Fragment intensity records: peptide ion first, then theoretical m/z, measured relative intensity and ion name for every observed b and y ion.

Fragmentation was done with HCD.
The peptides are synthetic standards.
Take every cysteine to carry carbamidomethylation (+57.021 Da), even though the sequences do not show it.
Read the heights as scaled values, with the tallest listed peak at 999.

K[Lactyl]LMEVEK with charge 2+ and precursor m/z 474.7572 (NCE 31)
147.11 947 y1
276.16 499 y2
287.65 8 b4++
314.21 293 b2
318.16 6 y5++
337.18 1 b5++
374.70 3 y6++
375.22 239 y3
445.25 177 b3
504.27 170 y4
574.29 116 b4
635.31 999 y5
673.36 112 b5
748.39 498 y6
802.40 75 b6

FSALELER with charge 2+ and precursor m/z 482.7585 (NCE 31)
175.12 427 y1
235.11 487 b2
304.16 62 y2
306.14 163 b3
330.19 25 y5++
409.22 59 y7++
417.25 265 y3
546.29 669 y4
548.27 7 b5
659.37 506 y5
730.41 999 y6
817.44 815 y7

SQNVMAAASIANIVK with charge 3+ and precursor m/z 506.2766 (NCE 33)
147.11 389 y1
216.10 343 b2
246.18 235 y2
329.22 36 y6++
330.14 252 b3
359.27 123 y3
429.21 346 b4
473.31 213 y4
544.35 999 y5
560.25 142 b5
631.29 332 b6
657.43 352 y6
702.32 198 b7
744.46 718 y7
773.36 32 b8
815.50 297 y8
886.54 75 y9
957.57 81 y10
1088.61 42 y11

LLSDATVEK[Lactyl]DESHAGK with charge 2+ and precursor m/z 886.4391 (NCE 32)
147.11 402 y1
204.13 482 y2
227.18 729 b2
275.17 675 y3
314.21 159 b3
412.23 510 y4
429.23 175 b4
499.26 157 y5
500.27 76 b5
586.28 120 y10++
628.30 286 y6
700.39 38 b7
829.43 642 b8
943.45 453 y8
1072.49 999 y9
1171.56 790 y10
1272.61 852 y11
1273.62 159 b11
1343.64 430 y12
1497.71 34 b13
1545.70 755 y14

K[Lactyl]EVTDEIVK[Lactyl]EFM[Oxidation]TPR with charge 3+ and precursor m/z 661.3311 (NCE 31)
175.12 999 y1
272.17 907 y2
330.17 403 b2
373.22 194 y3
429.23 628 b3
444.22 215 b7++
520.25 175 y4
645.31 116 b5
667.32 562 y5
774.35 172 b6
796.37 550 y6
887.44 321 b7
891.43 24 y14++
986.50 187 b8
996.48 488 y7
1095.55 247 y8

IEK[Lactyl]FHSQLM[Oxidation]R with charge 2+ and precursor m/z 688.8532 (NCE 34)
175.12 480 y1
243.13 242 b2
322.15 86 y2
394.20 271 y6++
435.24 85 y3
443.25 999 b3
467.73 161 y7++
563.30 129 y4
567.79 502 y8++
590.32 85 b4
632.31 280 y9++
650.33 663 y5
727.38 187 b5
787.39 723 y6
814.41 106 b6
934.46 515 y7
942.47 113 b7
1055.55 74 b8
1134.57 218 y8
1202.59 33 b9
1263.61 62 y9

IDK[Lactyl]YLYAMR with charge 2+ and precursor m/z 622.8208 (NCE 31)
175.12 305 y1
229.12 205 b2
306.16 100 y2
377.20 247 y3
429.23 515 b3
508.77 64 y7++
540.26 594 y4
566.28 14 y8++
592.30 65 b4
653.34 838 y5
705.38 13 b5
816.41 999 y6
1016.52 359 y7
1131.55 481 y8